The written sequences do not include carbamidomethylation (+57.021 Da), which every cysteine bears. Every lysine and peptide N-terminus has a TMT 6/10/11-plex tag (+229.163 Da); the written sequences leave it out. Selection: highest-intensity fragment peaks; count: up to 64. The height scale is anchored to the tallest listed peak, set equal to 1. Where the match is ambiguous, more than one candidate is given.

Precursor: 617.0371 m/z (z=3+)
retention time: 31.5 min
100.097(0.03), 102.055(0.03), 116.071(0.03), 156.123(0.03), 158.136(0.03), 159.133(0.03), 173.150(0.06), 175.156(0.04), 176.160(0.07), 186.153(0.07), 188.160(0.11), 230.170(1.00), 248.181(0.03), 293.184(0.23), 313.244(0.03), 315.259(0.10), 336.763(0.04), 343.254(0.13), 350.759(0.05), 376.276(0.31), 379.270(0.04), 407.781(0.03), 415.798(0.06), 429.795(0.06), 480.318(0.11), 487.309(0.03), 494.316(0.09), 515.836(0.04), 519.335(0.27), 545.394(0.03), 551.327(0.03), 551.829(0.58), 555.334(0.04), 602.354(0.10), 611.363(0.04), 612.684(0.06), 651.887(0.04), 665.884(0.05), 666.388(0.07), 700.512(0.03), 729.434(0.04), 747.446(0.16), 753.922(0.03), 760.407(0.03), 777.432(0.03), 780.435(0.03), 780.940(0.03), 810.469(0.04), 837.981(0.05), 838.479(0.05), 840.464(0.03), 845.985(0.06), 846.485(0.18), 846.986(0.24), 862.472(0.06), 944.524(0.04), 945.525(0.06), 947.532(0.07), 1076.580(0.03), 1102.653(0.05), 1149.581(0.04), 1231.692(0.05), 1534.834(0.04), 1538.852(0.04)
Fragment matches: E immonium = 102.055 | cleaved tag = 230.170 | a1 = 315.259 | b1 = 343.254 | b2 2+ = 350.759 | y1 = 376.276 | b3 2+ = 379.270 | b4 2+ = 429.795 | b5 2+ = 494.316 | y2 = 519.335 | b6 2+ = 551.829 | p-NH3 3+ = 611.363 | b8 2+ = 665.884 | b8 2+ M+1 = 666.388 | b2 = 700.512 | y4-H2O = 729.434 | y4 = 747.446 | y9 2+ = 753.922 | y5 = 862.472 | b6 = 1102.653 | y8 = 1149.581 | b7 = 1231.692
Best match: LKGTEDEVE[Methyl]K
Assignment confidence: 90%
PTMs: methylation on E9
Formula: C73[13C]12H144N15[15N]3O26
Mass error: +4.4 ppm
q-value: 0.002
Protein match: Tropomyosin beta chain (Tpm2, P58774)
Measured neutral mass: 1848.089 Da
Order taken from the database: none

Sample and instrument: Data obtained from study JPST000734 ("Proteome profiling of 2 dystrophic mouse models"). Sample organism: Mus musculus. Proteome profiling of tibialis anterior muscle from wild-type C57BL/6 mice and two dystrophin-deficient Duchenne muscular dystrophy models (mdx and mdx52) at three ages, with three mice per group. Each age was analysed as one TMT10 set containing all three genotypes, then fractionated by peptide isoelectric focusing. Recorded for this sample: strain: C57BL/6 background; material: tibialis anterior muscle; health: mixed: healthy and Duchenne muscular dystrophy models; time: 16 weeks of age; multiplexed genotypes: wild type, mdx, mdx52 (3 mice each); fraction: IEF fraction 66. Digest: trypsin. MS instrument: Q Exactive | fragmentation: HCD.